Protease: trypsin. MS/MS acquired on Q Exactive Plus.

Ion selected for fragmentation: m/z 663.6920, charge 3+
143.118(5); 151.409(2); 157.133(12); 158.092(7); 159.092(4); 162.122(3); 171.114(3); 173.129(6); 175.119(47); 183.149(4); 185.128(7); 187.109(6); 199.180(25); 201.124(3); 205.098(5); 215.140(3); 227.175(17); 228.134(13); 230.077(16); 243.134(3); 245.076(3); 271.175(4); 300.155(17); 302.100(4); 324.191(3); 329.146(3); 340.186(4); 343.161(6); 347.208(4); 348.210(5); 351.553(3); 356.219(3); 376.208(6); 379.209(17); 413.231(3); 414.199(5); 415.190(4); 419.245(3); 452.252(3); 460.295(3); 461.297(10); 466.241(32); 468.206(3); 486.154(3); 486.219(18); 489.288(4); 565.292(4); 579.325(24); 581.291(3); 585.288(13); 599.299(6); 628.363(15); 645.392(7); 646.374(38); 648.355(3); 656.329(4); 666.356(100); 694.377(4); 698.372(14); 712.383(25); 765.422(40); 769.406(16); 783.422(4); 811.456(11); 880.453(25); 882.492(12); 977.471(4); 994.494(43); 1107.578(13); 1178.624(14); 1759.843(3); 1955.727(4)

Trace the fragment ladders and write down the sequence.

The 3+ precursor at m/z 663.6920 corresponds to a neutral mass of 1988.054 Da.

y series from the C-terminal end, starting value H2O + H+ (19.018):
y1 175.119: +156.101 = R
y3 379.209: +204.090 = a gap that could be F + G
y4 466.241: +87.032 = S
y5 579.325: +113.084 = L/I
y6 666.356: +87.031 = S
y7 765.422: +99.066 = V
y8 880.453: +115.031 = D
y9 994.494: +114.041 = N
y10 1107.578: +113.084 = L/I
y11 1178.624: +71.046 = A
Last y ion to MH+: 810.44 = a stretch that the mass alone does not identify

In the b series, reading runs from the N-terminus and begins at a proton (1.007):
b2 227.175: +226.168 = a gap consistent with L/I + L/I
b? 599.299: +372.124 = a stretch that the mass alone does not identify
b? 712.383: +113.084 = L/I
b? 811.456: +99.073 = V
b? 882.492: +71.036 = A

The steps fix <226.168><372.124>LVALNDVSLS<204.090>R, where a mass stands for residues that they leave open. Mass does not tell L from I, so L stands for either.

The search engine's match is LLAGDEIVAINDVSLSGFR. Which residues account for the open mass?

LL weighs 226.168, for the gap of 226.168.
AGDE weighs 372.128, for the gap of 372.124.
GF weighs 204.090, for the gap of 204.090.
Calculated mass 1988.058 Da; observed 1988.054 Da.

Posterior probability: 99%
Annotated peaks: 175.119 y1, 379.209 y3, 466.241 y4, 579.325 y5, 666.356 y6, 765.422 y7, 880.453 y8, 994.494 y9, 1107.578 y10, 1178.624 y11, 227.175 b2, 599.299 b6, 712.383 b7, 811.456 b8, 882.492 b9, 158.092 y1-NH3, 977.471 y9-NH3, 452.252 b5-H2O, 581.291 b6-H2O, 694.377 b7-H2O, 199.180 a2, 143.118 VA-CO internal, 157.133 LA-CO internal, 171.114 VA internal, 173.129 SL-CO internal, 185.128 LA internal, 187.109 VS internal, 201.124 SL internal, 205.098 GF internal, 215.140 EI-CO internal, 228.134 IN internal, 230.077 ND internal, 243.134 EI internal, 245.076 DE internal, 302.100 GDE internal, 329.146 NDV internal, 343.161 IND internal, 414.199 AIND internal